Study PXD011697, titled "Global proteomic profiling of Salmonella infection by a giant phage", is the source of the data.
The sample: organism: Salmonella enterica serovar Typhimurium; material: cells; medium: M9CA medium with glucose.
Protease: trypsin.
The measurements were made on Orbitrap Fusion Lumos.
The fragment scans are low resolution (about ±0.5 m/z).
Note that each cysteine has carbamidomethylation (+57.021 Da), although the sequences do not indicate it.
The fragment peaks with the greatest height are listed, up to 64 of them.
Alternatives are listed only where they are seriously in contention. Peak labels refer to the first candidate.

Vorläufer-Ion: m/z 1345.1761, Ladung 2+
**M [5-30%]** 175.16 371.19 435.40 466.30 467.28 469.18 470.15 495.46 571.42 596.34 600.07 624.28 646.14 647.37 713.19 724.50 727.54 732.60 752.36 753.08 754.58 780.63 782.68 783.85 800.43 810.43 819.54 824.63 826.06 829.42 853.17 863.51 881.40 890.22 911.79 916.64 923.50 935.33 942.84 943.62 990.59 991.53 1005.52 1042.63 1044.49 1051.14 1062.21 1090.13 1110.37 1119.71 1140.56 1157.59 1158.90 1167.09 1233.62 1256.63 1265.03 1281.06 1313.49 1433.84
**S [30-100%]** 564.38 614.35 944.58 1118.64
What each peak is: {"175.16": "y1", "435.40": "y3", "564.38": "y4", "780.63": "y6", "990.59": "y8", "1118.64": "y9", "1233.62": "y10", "1433.84": "y12", "624.28": "b6", "752.36": "b7", "881.40": "b8", "1044.49": "b9", "1157.59": "b10", "1256.63": "b11", "863.51": "b8-H2O", "1140.56": "b10-NH3", "467.28": "a5", "596.34": "a6", "724.50": "a7", "991.53": "y8 M+1", "1119.71": "y9 M+1"}
Top candidate: AGNDHEKEYLVTVDKPITDEFIR, 0.99
Formula: C119H185N31O40 | Monoisotopic mass: 2688.3395 Da | Intensity explained: 39% | Cleavages seen: 13 of 22 | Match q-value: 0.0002 | Order not shown by the fragments: A1-E6, T12-V13, P16-I17, T18-D19, F21-I22